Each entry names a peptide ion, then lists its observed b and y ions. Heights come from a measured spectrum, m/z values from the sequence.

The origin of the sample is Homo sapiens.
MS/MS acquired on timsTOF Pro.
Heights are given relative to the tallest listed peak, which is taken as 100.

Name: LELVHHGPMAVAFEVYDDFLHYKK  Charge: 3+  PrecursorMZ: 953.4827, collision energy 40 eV
356.218 100 b3+
507.763 95 b9++
543.282 97 b10++
614.803 67 y9++
628.334 53 b12++
766.390 46 b14++
950.509 13 y7+
954.969 25 b17++
1065.522 28 y18++
1228.600 80 y9+
1456.711 29 y11+

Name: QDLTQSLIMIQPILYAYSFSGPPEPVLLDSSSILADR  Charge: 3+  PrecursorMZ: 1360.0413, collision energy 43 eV
290.146 41 y2+
361.183 75 y3+
474.267 92 y4+
587.351 15 y5+
693.385 72 y13++
786.399 36 b7+
854.959 80 y16++
883.470 84 y17++
899.483 36 b8+
1030.524 36 b9+
1044.036 97 y20++
1143.608 54 b10+
1189.642 31 y11+
1242.618 20 y23++
1271.666 33 b11+
1299.160 100 y24++
1404.229 70 y26++
1468.258 15 y27++
1481.803 67 b13+
1590.320 36 y29++

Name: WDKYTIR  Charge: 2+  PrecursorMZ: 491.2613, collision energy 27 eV
288.203 41 y2+
389.251 36 y3+
552.314 100 y4+
593.272 20 b4+
680.409 40 y5+
795.436 31 y6+
807.404 52 b6+

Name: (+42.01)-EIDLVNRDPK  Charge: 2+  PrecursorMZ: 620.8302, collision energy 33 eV
244.166 100 y2+
515.294 22 y4+
612.324 39 b5+
629.337 10 y5+
728.405 20 y6+
841.489 24 y7+
956.516 17 y8+
1069.600 22 y9+

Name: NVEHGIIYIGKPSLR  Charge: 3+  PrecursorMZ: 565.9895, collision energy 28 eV
343.161 41 b3+
382.208 27 b7++
467.279 26 y8++
472.288 49 y4+
537.242 27 b5+
600.383 40 y5+
608.874 33 y11++
650.326 35 b6+
657.404 54 y6+
661.367 27 b12++
677.404 22 y12++
741.925 54 y13++
763.410 30 b7+
770.488 54 y7+
926.473 100 b8+
933.552 7 y8+
1039.557 33 b9+
1046.636 20 y9+
1159.720 28 y10+
1216.741 16 y11+

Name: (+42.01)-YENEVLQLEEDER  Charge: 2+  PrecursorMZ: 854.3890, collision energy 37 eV
677.278 48 b5+
790.358 62 y6+
790.362 66 b6+
918.416 72 y7+
918.420 100 b7+

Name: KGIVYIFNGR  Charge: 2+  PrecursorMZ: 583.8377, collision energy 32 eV
398.276 71 b4+
493.252 73 y4+
606.336 100 y5+
769.399 98 y6+
868.468 79 y7+
935.535 63 b8+
1038.573 19 y9+

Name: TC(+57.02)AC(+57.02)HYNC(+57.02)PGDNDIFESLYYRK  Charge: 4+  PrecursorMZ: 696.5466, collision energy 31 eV
262.086 24 b2+
303.214 82 y2+
415.232 84 y6++
454.163 58 b7++
466.277 20 y3+
479.753 59 y7++
534.178 71 b8++
553.287 66 y8++
629.341 86 y4+
630.212 20 b5+
667.343 43 y10++
668.729 41 b11++
724.364 30 y11++
742.425 53 y5+
781.878 42 y12++
783.264 60 b13++
793.276 61 b6+
810.389 54 y13++
829.457 28 y6+
858.915 79 y14++
907.319 100 b7+
958.499 10 y7+
1067.349 11 b8+
1077.484 38 y17++
1105.568 93 y8+
1218.652 12 y9+
1333.679 10 y10+
1447.722 10 y11+

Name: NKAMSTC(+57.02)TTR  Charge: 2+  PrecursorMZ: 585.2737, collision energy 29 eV
175.119 56 y1+
314.182 100 b3+
725.325 30 y6+
856.365 70 y7+
927.402 68 y8+
995.428 69 b9+

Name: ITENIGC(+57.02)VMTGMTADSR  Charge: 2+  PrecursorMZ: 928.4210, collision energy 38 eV
262.151 40 y2+
344.182 16 b3+
377.178 57 y3+
448.215 36 y4+
458.225 53 b4+
549.263 37 y5+
571.309 100 b5+
628.330 36 b6+
680.303 28 y6+
737.325 33 y7+
788.361 17 b7+
838.372 55 y8+
887.429 18 b8+
969.413 28 y9+
1018.470 19 b9+
1068.481 32 y10+
1119.517 9 b10+
1176.539 17 b11+
1228.512 7 y11+
1285.533 20 y12+
1307.579 7 b12+
1398.617 17 y13+
1512.660 27 y14+
1594.691 14 b15+
1641.703 7 y15+